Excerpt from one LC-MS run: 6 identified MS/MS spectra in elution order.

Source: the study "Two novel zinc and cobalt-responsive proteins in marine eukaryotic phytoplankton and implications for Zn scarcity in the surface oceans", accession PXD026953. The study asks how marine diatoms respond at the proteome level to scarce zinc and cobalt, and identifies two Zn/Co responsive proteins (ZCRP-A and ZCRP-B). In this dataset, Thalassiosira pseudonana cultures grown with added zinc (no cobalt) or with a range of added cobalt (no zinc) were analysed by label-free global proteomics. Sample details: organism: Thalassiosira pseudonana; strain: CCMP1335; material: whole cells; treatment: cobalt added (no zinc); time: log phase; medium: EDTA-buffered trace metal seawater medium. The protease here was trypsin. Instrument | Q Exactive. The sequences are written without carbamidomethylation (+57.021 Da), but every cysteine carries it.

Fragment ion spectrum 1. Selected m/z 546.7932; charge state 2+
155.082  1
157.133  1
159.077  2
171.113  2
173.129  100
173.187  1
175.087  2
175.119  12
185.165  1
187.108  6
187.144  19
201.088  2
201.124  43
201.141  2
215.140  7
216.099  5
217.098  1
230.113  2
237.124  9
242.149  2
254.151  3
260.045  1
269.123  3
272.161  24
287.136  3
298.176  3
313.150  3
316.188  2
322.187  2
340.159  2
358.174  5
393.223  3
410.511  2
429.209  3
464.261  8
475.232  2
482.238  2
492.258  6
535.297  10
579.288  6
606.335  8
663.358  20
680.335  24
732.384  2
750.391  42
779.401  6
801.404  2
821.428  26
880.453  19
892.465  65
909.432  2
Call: TVAASGAAAAFR (0.99)
Matched intensity: 73%; Cleavages seen: 10 of 11; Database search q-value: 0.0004; Stretches of unproven order: T1-V2
Peak annotations:
a2 173.129
y10 892.465
b2 201.124
y8 750.391
y9 821.428
b3 272.161
y7 663.358
y1 175.119
y5 535.297
y4 464.261
y6 606.335
int ASG 216.099
int AASG 287.136
y3 393.223
b3-H2O 254.151
y8-H2O 732.384
int VAA 242.149
int AS 159.077
int VA 171.113
y2 322.187
int AAS 230.113

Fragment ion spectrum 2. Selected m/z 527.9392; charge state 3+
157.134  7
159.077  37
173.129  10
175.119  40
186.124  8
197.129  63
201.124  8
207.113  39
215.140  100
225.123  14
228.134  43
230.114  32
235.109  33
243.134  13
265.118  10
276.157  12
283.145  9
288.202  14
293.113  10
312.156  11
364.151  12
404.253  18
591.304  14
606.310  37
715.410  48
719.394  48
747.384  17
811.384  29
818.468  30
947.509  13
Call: EISAAYEVLSDKEK (0.99)
Matched intensity: 45%; Cleavages seen: 8 of 13; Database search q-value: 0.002; Stretches of unproven order: E1-I2, S3-A4, A5-Y6, S10-D11, E13-K14
Peak annotations:
a2 215.140
y6 719.394
y5 606.310
int SAA 230.114
y7 818.468
y3 404.253
b2-H2O 225.123
y10²⁺ 591.304
y8 947.509
b2 243.134
y2 276.157
int AYE 364.151
b3-H2O 312.156

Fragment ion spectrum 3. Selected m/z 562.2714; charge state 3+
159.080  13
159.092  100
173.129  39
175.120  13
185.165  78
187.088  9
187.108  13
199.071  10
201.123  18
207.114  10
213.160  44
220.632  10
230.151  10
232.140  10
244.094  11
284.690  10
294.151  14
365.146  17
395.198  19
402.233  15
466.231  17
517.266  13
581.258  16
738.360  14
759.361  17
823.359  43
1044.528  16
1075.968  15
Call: VLNSYWVNQDATM(+15.99)K (0.90)
Matched intensity: 65%; Cleavages seen: 6 of 13; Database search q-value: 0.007; Stretches of unproven order: V1-L2, N3-V7, N8-Q9, M13-K14
Peak annotations:
imm. W 159.092
a2 185.165
b2 213.160
y7 823.359
y3 395.198
y4 466.231
int NSY 365.146
y7-CH4SO 759.361
y5 581.258
y4-CH4SO 402.233
y2 294.151
int QD 244.094
y2-CH4SO 230.151

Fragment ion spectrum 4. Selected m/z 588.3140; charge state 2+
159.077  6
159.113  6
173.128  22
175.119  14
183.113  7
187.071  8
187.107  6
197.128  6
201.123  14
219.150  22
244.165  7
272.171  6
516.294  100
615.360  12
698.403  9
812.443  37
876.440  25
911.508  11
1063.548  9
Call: LSVNM(+15.99)VPFPR (0.99)
Matched intensity: 84%; Cleavages seen: 6 of 9; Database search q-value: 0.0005; Stretches of unproven order: L1-S2, N4-M5, P7-F8
Peak annotations:
y4 516.294
y7-CH4SO 812.443
y7 876.440
a2 173.128
b2 201.123
y1 175.119
y5 615.360
y8-CH4SO 911.508
y6-CH4SO 698.403
b2-H2O 183.113
y2 272.171
int VP 197.128
int SV 187.107
int SV-CO 159.113

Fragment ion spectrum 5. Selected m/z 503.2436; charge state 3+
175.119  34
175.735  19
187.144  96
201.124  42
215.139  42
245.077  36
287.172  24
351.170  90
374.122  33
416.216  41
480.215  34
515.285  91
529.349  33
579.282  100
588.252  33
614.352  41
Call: TIEDELEVVEGM(+15.99)K (0.90)
Matched intensity: 84%; Cleavages seen: 5 of 12; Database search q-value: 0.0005; Stretches of unproven order: T1-I2, E3-E5, L6-V8, G11-K13
Peak annotations:
y5 579.282
a2 187.144
y5-CH4SO 515.285
y3 351.170
b2 215.139
y6-CH4SO 614.352
y4-CH4SO 416.216
int ED 245.077
y4 480.215
int EDE 374.122
b5 588.252
y3-CH4SO 287.172

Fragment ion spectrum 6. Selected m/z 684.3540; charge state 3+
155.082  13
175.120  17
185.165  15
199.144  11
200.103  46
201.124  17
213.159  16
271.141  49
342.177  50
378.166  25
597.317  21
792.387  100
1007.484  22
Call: GAAAAIVVYDITNPDSFAGAK (0.90)
Matched intensity: 87%; Cleavages seen: 5 of 20; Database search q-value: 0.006; Stretches of unproven order: G1-A3, I6-I11, T12-N13, P14-K21
Peak annotations:
y8 792.387
b5 342.177
b4 271.141
b3 200.103
int VYD 378.166
y10 1007.484
y2-NH3 201.124
int IV 213.159
int IV-CO 185.165
int VV 199.144